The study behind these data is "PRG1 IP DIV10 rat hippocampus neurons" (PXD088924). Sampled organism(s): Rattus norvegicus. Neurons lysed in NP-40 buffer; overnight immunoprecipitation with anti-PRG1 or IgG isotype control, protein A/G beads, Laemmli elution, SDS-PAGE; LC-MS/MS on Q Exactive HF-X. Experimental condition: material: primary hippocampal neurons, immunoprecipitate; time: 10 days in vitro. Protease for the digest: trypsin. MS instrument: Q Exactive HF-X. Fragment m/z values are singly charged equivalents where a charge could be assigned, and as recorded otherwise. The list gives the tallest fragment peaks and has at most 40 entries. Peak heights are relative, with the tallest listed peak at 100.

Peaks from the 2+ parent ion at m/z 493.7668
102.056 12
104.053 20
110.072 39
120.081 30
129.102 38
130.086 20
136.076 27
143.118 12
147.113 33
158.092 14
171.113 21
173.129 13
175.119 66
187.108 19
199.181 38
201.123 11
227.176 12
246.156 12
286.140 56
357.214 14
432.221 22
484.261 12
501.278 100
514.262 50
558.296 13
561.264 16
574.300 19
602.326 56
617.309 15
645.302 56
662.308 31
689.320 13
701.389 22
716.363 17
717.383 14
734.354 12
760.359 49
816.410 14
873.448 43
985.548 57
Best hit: LGDVTPASAR 0.99
PTMs: none
Molecular formula: C41H71N13O15
Mass error: -0.2 ppm
Intensity explained: 35%
Cleavages seen: 7 of 9
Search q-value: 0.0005
Measured neutral mass: 985.519 Da
Order not shown by the fragments: P6-S8
Assigned peaks:
  175.119 y1
  246.156 y2
  501.278 y5
  602.326 y6
  701.389 y7
  873.448 y9
  171.113 b2
  286.140 b3
  158.092 y1-NH3
  143.118 a2